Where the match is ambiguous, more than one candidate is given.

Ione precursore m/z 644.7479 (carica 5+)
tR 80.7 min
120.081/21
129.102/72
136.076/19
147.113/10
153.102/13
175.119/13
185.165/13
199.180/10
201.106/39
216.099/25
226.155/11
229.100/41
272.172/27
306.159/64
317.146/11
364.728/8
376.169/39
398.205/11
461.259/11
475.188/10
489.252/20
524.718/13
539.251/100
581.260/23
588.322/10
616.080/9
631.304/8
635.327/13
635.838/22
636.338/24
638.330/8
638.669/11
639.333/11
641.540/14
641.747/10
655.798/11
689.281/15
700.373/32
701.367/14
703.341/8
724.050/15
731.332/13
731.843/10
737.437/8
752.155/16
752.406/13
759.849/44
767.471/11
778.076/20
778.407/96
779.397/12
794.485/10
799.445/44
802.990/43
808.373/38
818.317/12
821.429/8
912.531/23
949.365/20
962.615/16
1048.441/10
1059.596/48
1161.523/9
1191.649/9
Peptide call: TNTVKVPKPIKVLDAPGGGSVLVMEHMDMR [fairly confident]
Modified residues: none | Elemental formula: C140H239N39O41S3 | Calculated monoisotopic mass: 3218.6978 Da | Mass error: +1.7 ppm | Matched intensity: 36% | Protein match: Ketosamine-3-kinase (FN3KRP, Q9HA64) | Organism: Homo sapiens | Measured neutral mass: 3218.703 Da
Identified fragments:
ion	m/z
y1 +R	175.119
y2 +M	306.159
y5 +HMD	689.281
y6 +E	818.317
y7 +M	949.365
y7^2	475.188
y8 +V	1048.441
y8^2	524.718
y9 +L	1161.523
y9^2	581.260
y13^2	731.332
y14^2 +G	759.849
y15^2 +P	808.373
y15^3	539.251
b2 +TN	216.099
b3 +T	317.146
b14^2	767.471
b15^2 +A	802.990
b4-18	398.205
b15-17^2	794.485

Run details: The sample derives from Homo sapiens. Recorded for this sample: material: cultured breast cancer cells. Protein digestion was performed with trypsin. Acquired with HCD fragmentation.